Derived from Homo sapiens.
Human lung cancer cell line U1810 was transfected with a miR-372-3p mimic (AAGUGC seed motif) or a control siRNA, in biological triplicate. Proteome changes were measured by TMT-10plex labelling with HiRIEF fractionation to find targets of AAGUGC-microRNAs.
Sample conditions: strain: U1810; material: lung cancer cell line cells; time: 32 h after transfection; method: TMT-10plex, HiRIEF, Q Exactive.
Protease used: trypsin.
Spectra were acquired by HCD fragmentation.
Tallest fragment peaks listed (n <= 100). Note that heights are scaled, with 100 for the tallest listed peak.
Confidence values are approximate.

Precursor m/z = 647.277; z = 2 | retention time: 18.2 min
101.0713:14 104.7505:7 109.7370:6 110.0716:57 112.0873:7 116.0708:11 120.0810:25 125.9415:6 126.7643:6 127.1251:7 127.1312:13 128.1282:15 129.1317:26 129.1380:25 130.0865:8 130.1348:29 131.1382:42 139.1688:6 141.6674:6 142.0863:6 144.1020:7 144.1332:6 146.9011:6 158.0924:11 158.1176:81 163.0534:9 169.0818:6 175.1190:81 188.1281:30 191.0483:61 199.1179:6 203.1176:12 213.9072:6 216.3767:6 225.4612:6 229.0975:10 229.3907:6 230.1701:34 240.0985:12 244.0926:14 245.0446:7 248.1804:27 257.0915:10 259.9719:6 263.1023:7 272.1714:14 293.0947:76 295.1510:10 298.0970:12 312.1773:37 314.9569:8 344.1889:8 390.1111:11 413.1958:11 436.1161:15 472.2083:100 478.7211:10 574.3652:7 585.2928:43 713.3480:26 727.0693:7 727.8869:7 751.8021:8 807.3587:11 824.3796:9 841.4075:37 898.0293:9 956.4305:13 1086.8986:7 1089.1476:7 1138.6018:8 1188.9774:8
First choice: (+43.01)-M(+15.99)FDQQIC(+57.02)HR (high)
Modified residues: carbamylation on the N-terminus, oxidation on M1 and carbamidomethylation on C7 | Molecular formula: C52H80N18O17S2 | Theoretical neutral mass: 1292.5390 Da | Share of listed intensity explained: 44% | Organism: Homo sapiens | Precursor neutral mass: 1292.539 Da | Order not shown by the fragments: none
Ion assignments: 472.2083 (y3); 175.1190 (y1); 191.0483 (b1); 110.0716 (imm H); 585.2928 (y4); 312.1773 (y2); 841.4075 (y6); 713.3480 (y5); 120.0810 (imm F); 101.0713 (imm Q); 244.0926 (int DQ); 956.4305 (y7); 298.0970 (int C(+57.02)H); 158.0924 (y1-NH3); 295.1510 (y2-NH3); 478.7211 (y7^2); 824.3796 (y6-NH3); 163.0534 (a1); 112.0873 (imm R-NH3); 263.1023 (int FD)